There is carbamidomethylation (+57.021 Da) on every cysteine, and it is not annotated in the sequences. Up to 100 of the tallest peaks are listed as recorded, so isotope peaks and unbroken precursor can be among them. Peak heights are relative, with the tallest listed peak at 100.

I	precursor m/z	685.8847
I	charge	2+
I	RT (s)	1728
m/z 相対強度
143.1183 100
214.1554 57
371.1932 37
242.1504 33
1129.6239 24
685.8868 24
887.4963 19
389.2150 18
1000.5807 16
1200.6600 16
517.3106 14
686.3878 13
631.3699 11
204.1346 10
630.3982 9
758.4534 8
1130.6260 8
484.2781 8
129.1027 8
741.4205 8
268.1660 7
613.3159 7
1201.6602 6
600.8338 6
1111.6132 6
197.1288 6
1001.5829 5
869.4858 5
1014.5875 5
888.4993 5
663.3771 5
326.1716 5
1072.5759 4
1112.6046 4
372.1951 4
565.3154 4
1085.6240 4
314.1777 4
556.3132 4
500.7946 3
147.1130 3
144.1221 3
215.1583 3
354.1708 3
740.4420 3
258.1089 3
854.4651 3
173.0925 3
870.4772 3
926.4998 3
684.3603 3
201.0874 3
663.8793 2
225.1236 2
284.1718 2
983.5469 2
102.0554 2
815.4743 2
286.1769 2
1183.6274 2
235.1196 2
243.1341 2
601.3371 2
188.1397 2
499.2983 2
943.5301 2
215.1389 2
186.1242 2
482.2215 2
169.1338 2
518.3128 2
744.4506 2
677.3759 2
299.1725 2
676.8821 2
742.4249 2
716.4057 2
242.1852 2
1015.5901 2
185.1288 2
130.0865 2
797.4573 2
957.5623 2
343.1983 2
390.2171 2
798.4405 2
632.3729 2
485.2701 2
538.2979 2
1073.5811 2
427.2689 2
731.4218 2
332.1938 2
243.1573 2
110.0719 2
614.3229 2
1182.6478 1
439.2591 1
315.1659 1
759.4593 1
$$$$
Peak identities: y3 +VDR 389.22 | y4 +K 517.31 | y5 +L 630.40 | y7 +AG 758.45 | y8 +E 887.50 | y9 +I 1000.58 | y9^2+ 500.79 | b2 +EQ 258.11 | b3 +L 371.19 | b4 +I 484.28 | b5 +E 613.32 | b8 +AGL 854.47 | y4-18 499.30 | y7-18 740.44 | y7-17 741.42 | y8-18 869.49 | y8-17 870.48 | y9-17 983.55 | b3-17 354.17 | a1 102.06 | a3 343.20 | parent-18^2+ 676.88 | parent-17^2+ 677.38 | parent^2+ 685.89 | internal AGL 242.15 | b3 isotope 372.20 | y3 isotope 390.22 | y4 isotope 518.31 | b5 isotope 614.32 | parent^2+ isotope 686.39 | y7-17 isotope 742.42 | y7 isotope 759.46 | y8 isotope 888.50 | y9 isotope 1001.58
ID: EQLIEAGLKVDR (prob. 0.50); EQLIEAGKLVDR (prob. 0.25)
Observed mass: 1369.755 Da

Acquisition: Origin (species): Homo sapiens. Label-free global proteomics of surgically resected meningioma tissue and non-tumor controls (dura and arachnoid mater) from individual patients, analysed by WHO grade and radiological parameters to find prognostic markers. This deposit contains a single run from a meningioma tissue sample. Sample details: material: brain tumor tissue; clinical group: meningioma. Digestion: trypsin. Acquired on Q Exactive with HCD.